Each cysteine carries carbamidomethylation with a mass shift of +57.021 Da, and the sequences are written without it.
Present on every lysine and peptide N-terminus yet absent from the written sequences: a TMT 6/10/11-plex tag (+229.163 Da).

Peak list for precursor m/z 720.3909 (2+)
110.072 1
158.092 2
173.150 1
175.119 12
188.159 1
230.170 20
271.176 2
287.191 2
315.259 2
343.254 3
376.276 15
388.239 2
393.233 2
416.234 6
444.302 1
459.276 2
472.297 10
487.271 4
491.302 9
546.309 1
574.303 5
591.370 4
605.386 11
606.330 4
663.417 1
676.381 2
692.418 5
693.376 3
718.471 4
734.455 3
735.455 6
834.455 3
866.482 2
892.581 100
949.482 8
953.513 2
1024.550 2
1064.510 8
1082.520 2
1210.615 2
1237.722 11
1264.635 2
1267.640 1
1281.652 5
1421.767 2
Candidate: GEASFIDDK, 99%
PTMs: only the fixed ones | Molecular formula: C58[13C]8H104N12[15N]2O21 | Theoretical neutral mass: 1438.7710 Da | Precursor mass error: -2.6 ppm | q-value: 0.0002 | Residues whose order the peaks leave open: F5-I6
What each peak is:
110.072 1 unassigned
158.092 2 unassigned
173.150 1 unassigned
175.119 12 unassigned
188.159 1 unassigned
230.170 20 tag ion
271.176 2 unassigned
287.191 2 b1
315.259 2 unassigned
343.254 3 unassigned
376.276 15 y1
388.239 2 a2
393.233 2 unassigned
416.234 6 b2
444.302 1 unassigned
459.276 2 a3
472.297 10 unassigned
487.271 4 b3
491.302 9 y2
546.309 1 a4
574.303 5 b4
591.370 4 unassigned
605.386 11 unassigned
606.330 4 y3
663.417 1 unassigned
676.381 2 unassigned
692.418 5 unassigned
693.376 3 unassigned
718.471 4 unassigned
734.455 3 unassigned
735.455 6 unassigned
834.455 3 b6
866.482 2 y5
892.581 100 unassigned
949.482 8 b7
953.513 2 y6
1024.550 2 y7
1064.510 8 b8
1082.520 2 unassigned
1210.615 2 unassigned
1237.722 11 unassigned
1264.635 2 unassigned
1267.640 1 unassigned
1281.652 5 unassigned
1421.767 2 unassigned

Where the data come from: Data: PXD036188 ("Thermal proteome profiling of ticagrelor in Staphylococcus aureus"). Sampled organism(s): Staphylococcus aureus. Two-dimensional thermal proteome profiling (temperature and ticagrelor concentration) was used to find proteins whose stability or abundance changes when Staphylococcus aureus lysate or live cells are exposed to the antiplatelet drug ticagrelor. This was part of a study of drug combinations in Gram-positive bacteria, where ticagrelor synergised with cationic antibiotics. Sample details: tmt mix: ticagrelor doses and temperatures (2D thermal proteome profiling). Proteolytic enzyme: trypsin. The spectra were recorded on Q Exactive.